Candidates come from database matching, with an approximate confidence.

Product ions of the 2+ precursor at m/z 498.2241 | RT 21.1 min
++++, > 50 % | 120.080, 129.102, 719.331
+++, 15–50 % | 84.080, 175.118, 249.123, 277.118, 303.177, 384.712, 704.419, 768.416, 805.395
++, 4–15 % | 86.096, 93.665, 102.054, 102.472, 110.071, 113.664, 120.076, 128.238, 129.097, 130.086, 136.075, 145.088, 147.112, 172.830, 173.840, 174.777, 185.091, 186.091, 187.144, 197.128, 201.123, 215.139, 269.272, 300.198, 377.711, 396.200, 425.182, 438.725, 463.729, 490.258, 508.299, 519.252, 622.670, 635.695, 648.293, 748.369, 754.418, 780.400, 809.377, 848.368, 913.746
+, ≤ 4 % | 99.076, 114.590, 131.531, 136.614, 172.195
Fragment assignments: y1 +R 175.118, y2 +Q 303.177, y4 +TD 519.252, y5 +E 648.293, y6 +A 719.331, y7 +E 848.368, b2 +FE 277.118, a2 249.123, imm(E) 102.054, imm(F) 120.080
Peptide call: FEAETDQR
Assignment confidence: 0.99
Mods: none
Molecular formula: C41H62N12O17
Precursor error: -1.9 ppm
Explained intensity: 37%
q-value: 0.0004
Order not fixed by the main ion series: T5-D6

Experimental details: Source organism: Prevotella intermedia ATCC 25611 = DSM 20706. The sample was digested using trypsin. Instrument = Orbitrap Fusion Lumos.